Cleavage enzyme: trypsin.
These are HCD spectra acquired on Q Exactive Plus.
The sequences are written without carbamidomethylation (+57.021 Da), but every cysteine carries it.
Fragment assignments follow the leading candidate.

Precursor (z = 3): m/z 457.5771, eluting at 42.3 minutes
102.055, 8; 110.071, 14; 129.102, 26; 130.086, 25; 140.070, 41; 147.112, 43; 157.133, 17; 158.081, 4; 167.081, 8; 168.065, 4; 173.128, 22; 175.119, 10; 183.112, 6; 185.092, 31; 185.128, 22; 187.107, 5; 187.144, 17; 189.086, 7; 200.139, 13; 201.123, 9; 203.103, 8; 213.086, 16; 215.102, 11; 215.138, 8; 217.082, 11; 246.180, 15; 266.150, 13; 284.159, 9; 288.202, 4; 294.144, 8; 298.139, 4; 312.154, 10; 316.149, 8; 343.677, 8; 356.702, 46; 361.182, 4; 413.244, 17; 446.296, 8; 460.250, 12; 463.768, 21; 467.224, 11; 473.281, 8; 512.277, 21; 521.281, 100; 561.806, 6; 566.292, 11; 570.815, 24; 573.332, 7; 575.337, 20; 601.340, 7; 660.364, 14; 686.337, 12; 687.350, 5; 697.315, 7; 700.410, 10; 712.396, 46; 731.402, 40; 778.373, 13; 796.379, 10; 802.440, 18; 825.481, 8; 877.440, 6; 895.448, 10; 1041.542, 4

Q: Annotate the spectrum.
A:
* 147.112 = y1 +K
* 246.180 = y2 +V
* 173.128 = y3^2 +V
* 446.296 = y4 +T
* 575.337 = y5 +E
* 712.396 = y6 +H
* 356.702 = y6^2
* 825.481 = y7 +I
* 413.244 = y7^2
* 463.768 = y8^2 +T
* 521.281 = y9^2 +D
* 570.815 = y10^2 +V
* 796.379 = b7
* 129.102 = y1-18
* 130.086 = y1-17
* 215.138 = y4-17^2
* 512.277 = y9-18^2
* 561.806 = y10-18^2
* 213.086 = b2-18
* 312.154 = b3-18
* 778.373 = b7-18
* 102.055 = a1
* 203.103 = a2
* 183.112 = TV-18 internal
* 187.107 = VD-28 internal
* 189.086 = DT-28 internal
* 201.123 = TV internal
* 215.102 = VD internal
* 217.082 = DT internal
* 298.139 = TVD-18 internal
* 316.149 = TVD internal
* 467.224 = DTIH internal
* 110.071 = imm H

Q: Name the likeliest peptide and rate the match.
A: ETVDTIHETVVK
Match probability: 99%
Probable second peptide in the scan: IAASLVADR/2 at m/z 458.26, with y1 175.119, b2 185.128, y3 361.182, y4 460.250, y5 573.332, y6 660.364, y7 731.402, y8 802.440